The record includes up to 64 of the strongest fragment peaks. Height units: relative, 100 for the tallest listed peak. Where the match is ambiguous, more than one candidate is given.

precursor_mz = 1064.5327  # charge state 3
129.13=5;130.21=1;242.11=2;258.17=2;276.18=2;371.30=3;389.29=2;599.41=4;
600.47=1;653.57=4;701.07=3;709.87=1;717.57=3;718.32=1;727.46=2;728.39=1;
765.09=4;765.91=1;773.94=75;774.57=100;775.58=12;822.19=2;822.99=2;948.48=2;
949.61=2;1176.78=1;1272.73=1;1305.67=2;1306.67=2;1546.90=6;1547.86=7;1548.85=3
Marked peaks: 701.07 is y12^2, 717.57 is b6, 774.57 is b13^2, 129.13 is y1-H2O, 242.11 is y2-H2O
Assignment: DMIDLEANFEKIENELKEINTNQEALK
Estimated probability: 0.75

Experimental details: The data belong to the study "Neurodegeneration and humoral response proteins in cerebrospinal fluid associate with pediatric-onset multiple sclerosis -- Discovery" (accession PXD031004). Taxon: Homo sapiens. Experimental condition: material: cerebrospinal fluid; time: first demyelinating attack. Peptides were generated by digestion with trypsin. Acquisition instrument: Orbitrap Fusion. Fragment m/z values are accurate only to about 0.5.